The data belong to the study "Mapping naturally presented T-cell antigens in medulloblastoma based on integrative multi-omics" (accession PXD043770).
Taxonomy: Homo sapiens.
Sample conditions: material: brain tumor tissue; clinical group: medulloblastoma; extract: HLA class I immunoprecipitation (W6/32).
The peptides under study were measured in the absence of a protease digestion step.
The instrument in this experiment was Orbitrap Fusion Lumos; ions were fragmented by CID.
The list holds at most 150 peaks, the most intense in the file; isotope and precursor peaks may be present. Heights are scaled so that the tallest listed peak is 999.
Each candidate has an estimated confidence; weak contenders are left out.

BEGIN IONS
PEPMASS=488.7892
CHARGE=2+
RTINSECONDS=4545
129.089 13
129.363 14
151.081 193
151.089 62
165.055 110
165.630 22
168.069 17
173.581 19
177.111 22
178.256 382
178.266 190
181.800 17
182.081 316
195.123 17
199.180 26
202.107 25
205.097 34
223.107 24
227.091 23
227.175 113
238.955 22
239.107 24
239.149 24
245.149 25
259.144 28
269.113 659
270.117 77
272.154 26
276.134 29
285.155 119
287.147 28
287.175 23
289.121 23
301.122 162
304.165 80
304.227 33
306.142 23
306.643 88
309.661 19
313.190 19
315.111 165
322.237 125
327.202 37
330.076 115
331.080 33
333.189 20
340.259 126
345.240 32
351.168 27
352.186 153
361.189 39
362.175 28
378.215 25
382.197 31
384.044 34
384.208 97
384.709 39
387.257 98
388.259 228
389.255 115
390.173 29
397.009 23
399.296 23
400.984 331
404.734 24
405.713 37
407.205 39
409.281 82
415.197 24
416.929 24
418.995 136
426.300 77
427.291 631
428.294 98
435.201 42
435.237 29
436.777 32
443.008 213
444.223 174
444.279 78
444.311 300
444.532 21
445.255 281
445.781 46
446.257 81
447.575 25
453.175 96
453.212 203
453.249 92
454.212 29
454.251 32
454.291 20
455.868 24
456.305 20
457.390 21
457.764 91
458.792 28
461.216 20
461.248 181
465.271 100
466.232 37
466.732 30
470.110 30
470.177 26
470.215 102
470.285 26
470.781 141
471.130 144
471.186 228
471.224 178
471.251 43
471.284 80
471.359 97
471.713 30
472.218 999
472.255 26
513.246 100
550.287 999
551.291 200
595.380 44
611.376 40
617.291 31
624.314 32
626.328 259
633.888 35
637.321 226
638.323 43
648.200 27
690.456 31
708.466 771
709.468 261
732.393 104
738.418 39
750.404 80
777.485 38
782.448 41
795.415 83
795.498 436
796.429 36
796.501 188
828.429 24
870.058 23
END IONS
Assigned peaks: 182.081 y1+, 269.113 y2+, 382.197 y3+, 550.287 y5+, 637.321 y6+, 750.404 y7+, 227.175 b2+, 340.259 b3+, 427.291 b4+, 595.380 b6+, 708.466 b7+, 795.498 b8+, 732.393 y7-H2O+, 409.281 b4-H2O+, 690.456 b7-H2O+, 777.485 b8-H2O+, 199.180 a2+, 399.296 a4+, 270.117 y2+ isotope, 428.294 b4+ isotope, 551.291 y5+ isotope, 638.323 y6+ isotope, 709.468 b7+ isotope, 796.501 b8+ isotope
Suggested sequence: ILLSPALSY (0.99)
PTMs: none; Theoretical neutral mass: 975.5641 Da; Mass error: -0.2 ppm; Intensity explained: 37%; Backbone bonds with an ion: 6 of 8; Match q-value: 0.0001; From protein: Protein polybromo-1 (PBRM1, Q86U86); Precursor neutral mass: 975.564 Da; Order not fixed by the main ion series: P5-A6